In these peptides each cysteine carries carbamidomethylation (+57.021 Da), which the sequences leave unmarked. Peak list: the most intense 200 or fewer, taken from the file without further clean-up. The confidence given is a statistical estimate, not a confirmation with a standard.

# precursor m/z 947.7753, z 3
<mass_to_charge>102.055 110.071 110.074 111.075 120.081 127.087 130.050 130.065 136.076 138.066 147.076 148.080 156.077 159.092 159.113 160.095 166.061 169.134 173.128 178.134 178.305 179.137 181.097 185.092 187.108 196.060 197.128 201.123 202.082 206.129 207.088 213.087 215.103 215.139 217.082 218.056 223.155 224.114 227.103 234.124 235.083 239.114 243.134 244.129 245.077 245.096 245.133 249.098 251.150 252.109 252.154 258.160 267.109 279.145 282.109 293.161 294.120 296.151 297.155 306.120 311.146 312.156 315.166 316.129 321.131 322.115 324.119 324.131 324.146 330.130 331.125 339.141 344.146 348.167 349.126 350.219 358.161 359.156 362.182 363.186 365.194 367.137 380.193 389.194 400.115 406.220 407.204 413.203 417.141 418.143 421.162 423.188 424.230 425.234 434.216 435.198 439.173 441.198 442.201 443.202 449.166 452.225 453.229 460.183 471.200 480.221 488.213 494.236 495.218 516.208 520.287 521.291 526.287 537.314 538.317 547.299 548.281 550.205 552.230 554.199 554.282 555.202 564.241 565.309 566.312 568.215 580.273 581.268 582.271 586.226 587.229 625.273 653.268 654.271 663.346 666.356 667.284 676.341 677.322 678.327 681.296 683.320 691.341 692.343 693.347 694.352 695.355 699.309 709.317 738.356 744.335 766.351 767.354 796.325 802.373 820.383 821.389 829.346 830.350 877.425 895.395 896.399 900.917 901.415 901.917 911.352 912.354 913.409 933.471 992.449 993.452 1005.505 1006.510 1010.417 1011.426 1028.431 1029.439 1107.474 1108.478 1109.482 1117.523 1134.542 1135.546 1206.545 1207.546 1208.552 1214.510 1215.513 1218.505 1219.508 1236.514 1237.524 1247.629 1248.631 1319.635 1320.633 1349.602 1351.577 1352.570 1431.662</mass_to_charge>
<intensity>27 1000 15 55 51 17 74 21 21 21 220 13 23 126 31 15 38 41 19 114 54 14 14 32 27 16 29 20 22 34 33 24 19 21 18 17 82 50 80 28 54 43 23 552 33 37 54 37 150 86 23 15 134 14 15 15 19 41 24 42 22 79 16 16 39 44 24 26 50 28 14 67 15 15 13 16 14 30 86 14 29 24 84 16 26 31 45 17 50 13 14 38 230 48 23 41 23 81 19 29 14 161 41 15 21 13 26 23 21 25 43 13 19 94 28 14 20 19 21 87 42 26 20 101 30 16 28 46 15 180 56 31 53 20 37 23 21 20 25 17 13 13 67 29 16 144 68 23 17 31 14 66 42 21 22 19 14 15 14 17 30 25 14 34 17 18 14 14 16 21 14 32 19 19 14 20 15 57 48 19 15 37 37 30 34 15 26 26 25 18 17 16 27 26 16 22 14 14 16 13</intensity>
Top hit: LSNHLEPVDELHWDDVIHEGFDPQ, high
Elemental formula: C127H181N33O42
Intensity explained: 68%
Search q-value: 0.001
Protein's organism: Scylla paramamosain
Precursor neutral mass: 2840.304 Da
Order not shown by the fragments: L1-S2, P7-D9, H12-D15, V16-I17, H18-F21
What each peak is:
- 102.055: immonium E
- 110.071: immonium H
- 111.075: immonium H iso1
- 120.081: immonium F
- 130.050: y1-NH3
- 147.076: y1
- 148.080: y1 iso1
- 159.092: immonium W
- 160.095: immonium W iso1
- 169.134: internal PV-CO
- 173.128: a2
- 185.092: internal DP-CO
- 187.108: internal VD-CO
- 197.128: internal PV
- 201.123: b2
- 202.082: internal SN
- 213.087: internal DP
- 215.103: internal VD
- 215.139: internal LE-CO
- 217.082: internal DE-CO
- 223.155: internal HL-CO
- 224.114: internal NH-CO
- 227.103: y2-NH3
- 239.114: internal HE-CO
- 243.134: internal LE
- 244.129: y2
- 245.077: internal DE
- 245.133: y2 iso1
- 249.098: internal HE-H2O
- 251.150: internal HL
- 252.109: internal NH
- 252.154: internal HL iso1
- 267.109: internal HE
- 296.151: internal HW-CO
- 306.120: internal HEG-H2O
- 312.156: internal PVD
- 315.166: b3
- 321.131: internal SNH-H2O
- 324.131: internal HEG
- 324.146: internal HW
- 330.130: internal DDV
- 339.141: internal SNH
- 344.146: internal VDE
- 350.219: internal VIH
- 358.161: internal DEL
- 359.156: y3
- 362.182: internal HLE-H2O
- 363.186: internal HLE-H2O iso1
- 365.194: internal NHL
- 380.193: internal HLE
- 417.141: internal WDD
- 418.143: internal WDD iso1
- 424.230: a4
- 425.234: a4 iso1
- 434.216: b4-H2O
- 435.198: b4-NH3
- 439.173: internal HWD
- 441.198: internal EPVD
- 442.201: internal EPVD iso1
- 449.166: internal EGFD
- 452.225: b4
- 453.229: b4 iso1
- 471.200: internal HEGF
- 488.213: y4-H2O
- 494.236: internal NHLE
- 495.218: internal DELH
- 516.208: internal WDDV
- 537.314: a5
- 538.317: a5 iso1
- 547.299: b5-H2O
- 548.281: b5-NH3
- 554.199: internal HWDD
- 554.282: internal PVDEL
- 555.202: internal HWDD iso1
- 565.309: b5
- 566.312: b5 iso1
- 666.356: a6
- 676.341: b6-H2O
- 677.322: b6-NH3
- 678.327: b6-NH3 iso1
- 691.341: internal PVDELH
- 692.343: internal PVDELH iso1
- 693.347: internal PVDELH iso2
- 694.352: b6
- 695.355: b6 iso1
- 829.346: y7
- 830.350: y7 iso1
- 900.917: b15++
- 1005.505: b9
- 1006.510: b9 iso1
- 1117.523: b10-NH3
- 1134.542: b10
- 1135.546: b10 iso1
- 1247.629: b11
- 1248.631: b11 iso1

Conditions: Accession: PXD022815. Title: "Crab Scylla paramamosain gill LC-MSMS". Organism: Scylla paramamosain. Label-free proteomics of mud crab gills to study responses to low (5 ppt) and high (33 ppt) salinity compared with 25 ppt control, after 6 hours and 10 days of exposure. Three individuals per group were sampled. Enzyme: trypsin. The measurements used Orbitrap Fusion Lumos as the mass spectrometer and HCD for fragmentation.